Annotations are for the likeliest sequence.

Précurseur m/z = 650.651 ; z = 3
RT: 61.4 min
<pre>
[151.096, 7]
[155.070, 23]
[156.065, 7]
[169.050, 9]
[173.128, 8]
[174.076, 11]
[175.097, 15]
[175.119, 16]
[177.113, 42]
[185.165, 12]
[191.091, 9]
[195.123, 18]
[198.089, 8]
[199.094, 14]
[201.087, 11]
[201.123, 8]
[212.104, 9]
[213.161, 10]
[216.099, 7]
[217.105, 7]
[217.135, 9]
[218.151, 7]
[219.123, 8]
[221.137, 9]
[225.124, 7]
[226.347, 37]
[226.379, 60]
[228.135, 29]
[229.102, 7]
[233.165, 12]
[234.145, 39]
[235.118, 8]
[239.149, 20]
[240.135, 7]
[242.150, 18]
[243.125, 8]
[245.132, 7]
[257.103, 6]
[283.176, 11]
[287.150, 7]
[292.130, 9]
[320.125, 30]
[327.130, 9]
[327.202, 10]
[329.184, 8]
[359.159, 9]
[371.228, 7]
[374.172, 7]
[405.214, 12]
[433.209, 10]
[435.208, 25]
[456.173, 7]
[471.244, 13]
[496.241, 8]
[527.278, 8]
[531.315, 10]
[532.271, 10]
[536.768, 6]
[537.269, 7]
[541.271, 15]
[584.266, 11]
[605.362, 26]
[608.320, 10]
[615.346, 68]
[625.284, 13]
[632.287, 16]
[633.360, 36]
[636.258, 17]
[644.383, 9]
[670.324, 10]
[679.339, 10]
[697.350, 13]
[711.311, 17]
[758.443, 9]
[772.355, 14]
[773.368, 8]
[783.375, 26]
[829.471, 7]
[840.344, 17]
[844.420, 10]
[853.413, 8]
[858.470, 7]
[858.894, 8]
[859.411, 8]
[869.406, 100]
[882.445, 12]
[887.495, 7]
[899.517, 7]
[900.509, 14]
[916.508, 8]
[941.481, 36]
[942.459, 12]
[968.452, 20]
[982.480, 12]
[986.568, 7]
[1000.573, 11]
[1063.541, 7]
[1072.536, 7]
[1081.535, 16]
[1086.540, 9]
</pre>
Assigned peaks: 234.145 = y2 | 496.241 = y4 | 625.284 = y5 | 772.355 = y6 | 869.406 = y7 | 435.208 = y7^2+ | 982.480 = y8 | 783.375 = y13^2+ | 711.311 = b6 | 840.344 = b7 | 968.452 = b8 | 1081.535 = b9 | 541.271 = b9^2+ | 858.894 = b14^2+ | 1063.541 = b9-H2O | 532.271 = b9-H2O^2+ | 229.102 = a2 | 327.130 = int(PND) | 371.228 = int(EKL) | 374.172 = int(PFE) | 456.173 = int(PNDE) | 584.266 = int(PNDEK) | 697.350 = int(PNDEKL)
Peptide call: C(+39.99)IKPNDEKLPFEFDSK
P(correct): 70%

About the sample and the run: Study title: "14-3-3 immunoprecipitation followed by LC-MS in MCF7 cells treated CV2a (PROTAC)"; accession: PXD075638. The analysed material came from Homo sapiens. Recorded for this sample: strain: MCF7; material: cells; extract: pan-14-3-3 immunoprecipitation. Digestion enzyme: trypsin. The measurements used Orbitrap Exploris 480 as the mass spectrometer and HCD for fragmentation.